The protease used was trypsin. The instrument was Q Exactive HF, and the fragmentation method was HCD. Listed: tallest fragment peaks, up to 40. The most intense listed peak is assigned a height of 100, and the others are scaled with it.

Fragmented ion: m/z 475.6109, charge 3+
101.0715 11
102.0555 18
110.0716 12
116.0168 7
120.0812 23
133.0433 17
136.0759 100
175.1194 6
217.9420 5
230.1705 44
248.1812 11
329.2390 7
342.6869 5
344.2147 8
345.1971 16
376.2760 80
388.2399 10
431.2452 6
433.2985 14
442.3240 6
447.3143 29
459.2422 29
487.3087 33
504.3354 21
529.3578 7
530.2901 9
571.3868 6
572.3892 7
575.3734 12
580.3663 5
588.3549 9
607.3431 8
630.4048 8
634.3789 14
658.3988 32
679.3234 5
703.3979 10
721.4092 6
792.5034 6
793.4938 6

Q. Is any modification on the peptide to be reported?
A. Yes, specifically a TMT 6/10/11-plex tag on the N-terminus and a TMT 6/10/11-plex tag on K9.

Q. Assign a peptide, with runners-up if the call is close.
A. (+229.16)-SAVFSEAQK(+229.16) (0.99)

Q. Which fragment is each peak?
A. 101.0715 is immonium Q; 102.0555 is immonium E; 120.0812 is immonium F; 230.1705 is cleaved tag; 376.2760 is y1; 388.2399 is b2; 487.3087 is b3; 504.3354 is y2; 575.3734 is y3; 634.3789 is b4; 703.3979 is b5-H2O; 721.4092 is b5

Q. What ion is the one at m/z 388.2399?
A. m/z 388.2399 is b2: the first 2 residues (SA), charge 1+.

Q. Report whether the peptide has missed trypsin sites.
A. No, none.

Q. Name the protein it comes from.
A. Chromosome alignment-maintaining phosphoprotein 1 (Champ1, A6IWF8), residues 556 to 564.

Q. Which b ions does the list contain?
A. b2, b3, b4 and b5.